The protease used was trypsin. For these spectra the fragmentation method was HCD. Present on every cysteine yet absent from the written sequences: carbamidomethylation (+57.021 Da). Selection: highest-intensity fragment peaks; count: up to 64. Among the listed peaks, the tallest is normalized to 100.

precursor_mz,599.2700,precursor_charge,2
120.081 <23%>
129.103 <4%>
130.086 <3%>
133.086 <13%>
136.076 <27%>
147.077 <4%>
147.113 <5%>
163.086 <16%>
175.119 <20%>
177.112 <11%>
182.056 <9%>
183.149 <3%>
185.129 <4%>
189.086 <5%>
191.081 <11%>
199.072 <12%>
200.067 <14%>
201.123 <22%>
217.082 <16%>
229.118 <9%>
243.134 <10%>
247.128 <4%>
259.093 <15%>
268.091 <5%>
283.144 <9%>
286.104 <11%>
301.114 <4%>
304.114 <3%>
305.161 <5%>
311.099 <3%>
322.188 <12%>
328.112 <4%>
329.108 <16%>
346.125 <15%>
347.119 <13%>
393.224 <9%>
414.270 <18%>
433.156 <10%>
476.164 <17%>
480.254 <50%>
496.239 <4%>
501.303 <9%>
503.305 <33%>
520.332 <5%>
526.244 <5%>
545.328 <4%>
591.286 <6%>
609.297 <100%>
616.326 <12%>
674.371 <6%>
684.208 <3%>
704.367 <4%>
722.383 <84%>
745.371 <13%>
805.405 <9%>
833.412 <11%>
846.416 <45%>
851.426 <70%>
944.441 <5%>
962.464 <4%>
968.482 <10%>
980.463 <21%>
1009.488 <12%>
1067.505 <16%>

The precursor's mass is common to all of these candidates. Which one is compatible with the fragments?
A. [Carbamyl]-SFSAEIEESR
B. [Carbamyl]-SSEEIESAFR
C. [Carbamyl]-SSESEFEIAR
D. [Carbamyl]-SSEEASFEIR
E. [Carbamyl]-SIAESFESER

Option B. Ion types: b and y; matched: 3 for A, 11 for B, 5 for C, 7 for D and 2 for E.

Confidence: 99%
Marked peaks: 120.081 (imm. F), 175.119 (y1), 189.086 (internal SE-CO), 199.072 (internal SE-H2O), 200.067 (b2-H2O), 217.082 (internal SE), 243.134 (internal EI), 259.093 (internal EE), 305.161 (y2-NH3), 322.188 (y2), 328.112 (internal SEE-H2O), 329.108 (b3-H2O), 346.125 (internal SEE), 347.119 (b3), 393.224 (y3), 476.164 (b4), 480.254 (y4), 591.286 (y5-H2O), 609.297 (y5), 704.367 (y6-H2O), 722.383 (y6), 833.412 (y7-H2O), 851.426 (y7), 962.464 (y8-H2O), 980.463 (y8), 1067.505 (y9)